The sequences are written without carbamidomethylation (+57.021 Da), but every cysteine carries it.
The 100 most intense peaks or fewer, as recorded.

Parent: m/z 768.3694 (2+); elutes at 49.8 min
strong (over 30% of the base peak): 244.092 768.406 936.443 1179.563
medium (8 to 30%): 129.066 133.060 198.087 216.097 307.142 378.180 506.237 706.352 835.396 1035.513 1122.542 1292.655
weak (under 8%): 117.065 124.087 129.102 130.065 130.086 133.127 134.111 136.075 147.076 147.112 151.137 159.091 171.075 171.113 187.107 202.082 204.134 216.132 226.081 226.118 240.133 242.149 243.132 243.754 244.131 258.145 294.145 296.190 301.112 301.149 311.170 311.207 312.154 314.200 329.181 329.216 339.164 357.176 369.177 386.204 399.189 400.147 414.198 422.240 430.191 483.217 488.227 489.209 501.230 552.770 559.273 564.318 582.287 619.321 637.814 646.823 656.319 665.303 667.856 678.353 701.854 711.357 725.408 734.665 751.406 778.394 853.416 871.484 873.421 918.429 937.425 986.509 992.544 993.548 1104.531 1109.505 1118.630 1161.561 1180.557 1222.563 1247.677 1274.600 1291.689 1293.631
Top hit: N[+0.9840]QIGSVTESIQACK
Reliability: 45%
Not ruled out: N[+0.9840]QIGSVTESLQACK (confidence 45%); NQ[+0.9840]IGSVTESIQACK (confidence 10%)
Neutral mass: 1534.724 Da
Peak assignments (first sequence):
244.092: b(2)
1179.563: y(11)
936.443: y(8)
1292.655: y(12)
1035.513: y(9)
1122.542: y(10)
706.352: y(6)
378.180: y(3)
506.237: y(4)
216.097: a(2)
835.396: y(7)
307.142: y(2)
357.176: b(3)
226.081: b(2)-18
619.321: y(5)
147.112: y(1)
1161.561: y(11)-18
489.209: y(4)-17
582.287: b(6)-18
1180.557: y(11) isotope
258.145: int. IGS
329.181: a(3)
171.113: int. IG
488.227: y(4)-18
339.164: b(3)-18
129.102: y(1)-18
240.133: int. IGS-18
130.086: y(1)-17
483.217: b(5)-18
501.230: b(5)
187.107: int. SV
242.149: int. QI
386.204: a(4)
552.770: y(10)-18^2+
1104.531: y(10)-18
701.854: y(13)-18^2+
918.429: y(8)-18
646.823: y(12)^2+
414.198: b(4)

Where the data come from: Derived from Homo sapiens. Conditions of this sample: strain: HCA2-hTert; material: primary fibroblasts; genotype: wild type; treatment: heavy SILAC labeling (13C6 Arg, 13C6 Lys); time: 4 days of labeling; medium: SILAC MEM with 15% dialyzed FBS; setting: confluent quiescent culture; fraction: 3. Precursors were fragmented using HCD.